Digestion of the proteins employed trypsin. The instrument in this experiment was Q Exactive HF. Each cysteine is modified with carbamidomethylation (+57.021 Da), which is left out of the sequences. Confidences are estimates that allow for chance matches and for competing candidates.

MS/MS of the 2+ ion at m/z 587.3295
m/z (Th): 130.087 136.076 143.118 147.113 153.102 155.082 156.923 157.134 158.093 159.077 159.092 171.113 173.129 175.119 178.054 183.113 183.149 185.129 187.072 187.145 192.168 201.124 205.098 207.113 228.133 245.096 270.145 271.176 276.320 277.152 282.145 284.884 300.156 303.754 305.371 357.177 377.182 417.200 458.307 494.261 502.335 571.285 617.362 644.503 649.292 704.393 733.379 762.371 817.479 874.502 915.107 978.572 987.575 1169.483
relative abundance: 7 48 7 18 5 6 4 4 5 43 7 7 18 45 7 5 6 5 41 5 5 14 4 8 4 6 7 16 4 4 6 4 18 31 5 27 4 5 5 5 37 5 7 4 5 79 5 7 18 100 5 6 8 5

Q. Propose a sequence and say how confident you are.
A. DALGISDTLIR 99%

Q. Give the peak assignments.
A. y8 = 874.502 | y6 = 704.393 | y1 = 175.119 | a2 = 159.077 | b2 = 187.072 | y4 = 502.335 | b4 = 357.177 | int IS-CO = 173.129 | y7 = 817.479 | b3 = 300.156 | y2-NH3 = 271.176 | int IS = 201.124 | y9 = 987.575 | y5 = 617.362 | int LG-CO = 143.118 | int LG = 171.113 | b3-H2O = 282.145 | int AL = 185.129 | int IS-H2O = 183.113 | int ISDT = 417.200 | y1-NH3 = 158.093 | int AL-CO = 157.134

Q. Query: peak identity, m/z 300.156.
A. m/z 300.156, ion b3, the first 3 residues (DAL), charge 1+.

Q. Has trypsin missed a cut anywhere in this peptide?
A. Zero missed sites.